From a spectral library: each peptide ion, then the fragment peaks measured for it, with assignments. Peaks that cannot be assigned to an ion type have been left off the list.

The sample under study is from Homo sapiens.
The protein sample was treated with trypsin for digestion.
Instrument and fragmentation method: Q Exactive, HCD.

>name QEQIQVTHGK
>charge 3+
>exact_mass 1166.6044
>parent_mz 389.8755
Ion m/z	rel. int.	label
101.071	99	a1
102.055	15	imm. E
110.071	95	imm. H
129.102	53	y1-18
130.086	20	y1-17
147.112	23	y1
195.087	45	int(HG)
204.134	56	y2
214.154	21	int(QI-28)
221.623	19	y4^2
239.113	48	int(TH)
240.097	58	b2-18
241.082	54	b2-17
242.149	18	int(QI)
258.107	35	b2
323.181	16	y3-18
326.182	47	y6-18^2
326.673	57	y6-17^2
341.193	95	y3
368.156	94	b3-18
369.138	79	b3-17
386.166	36	b3
442.240	100	y4
446.752	8	y8-18^2
481.239	46	b4-18
499.249	15	b4
541.308	87	y5
609.297	12	b5-18
651.356	17	y6-18
652.339	83	y6-17
669.365	27	y6
Match confidence: 0.99

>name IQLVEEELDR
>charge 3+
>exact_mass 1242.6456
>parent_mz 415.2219
Ion m/z	rel. int.	label
102.055	70	imm. E
158.092	6	y1-17
175.119	69	y1
185.165	16	int(LV-28)
201.123	7	int(VE-28)
202.118	4	y3^2
213.159	9	int(LV)
214.155	4	a2
215.139	4	int(EL-28)
225.123	15	b2-17
229.118	10	int(VE)
241.081	16	int(EE-18)
242.149	100	b2
243.133	2	int(EL)
259.093	8	int(EE)
273.119	12	y2-17
290.145	46	y2
338.205	3	b3-17
341.217	6	int(QLV)
342.202	7	int(LVE)
355.233	61	b3
358.160	6	int(VEE)
403.229	71	y3
426.306	5	a4
454.301	12	b4
470.260	5	int(QLVE)
471.242	2	int(LVEE)
514.260	21	y4-18
532.271	44	y4
583.343	4	b5
643.302	13	y5-18
661.312	22	y5
772.345	8	y6-18
790.355	7	y6
Match confidence: 0.99

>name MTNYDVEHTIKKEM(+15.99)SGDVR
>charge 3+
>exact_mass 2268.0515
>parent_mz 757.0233
Ion m/z	rel. int.	label
102.055	19	imm. E
104.053	28	imm. M
110.071	15	imm. H
136.075	19	imm. Y
175.119	16	y1
205.100	25	a2
215.085	7	b2-18
216.098	7	int(TN)
233.095	20	b2
274.187	100	y2
329.127	8	b3-18
347.138	13	b3
533.269	7	y5
679.660	6	y17^3
708.864	13	y12^2
713.341	12	y18^3
745.345	7	y7-64
773.381	19	y13^2
809.341	10	y7
822.921	13	y14^2
848.436	17	y15-64^2
880.434	25	y15^2
929.970	12	y16-64^2
937.437	8	y8
961.967	23	y16^2
986.987	18	y17-64^2
998.440	19	b17^2
1010.473	6	y17-17^2
1018.987	33	y17^2
1037.506	8	y18-64^2
1038.008	11	y18-64^2 M+1
1065.531	9	y9
1069.512	18	y18^2
Match confidence: 0.99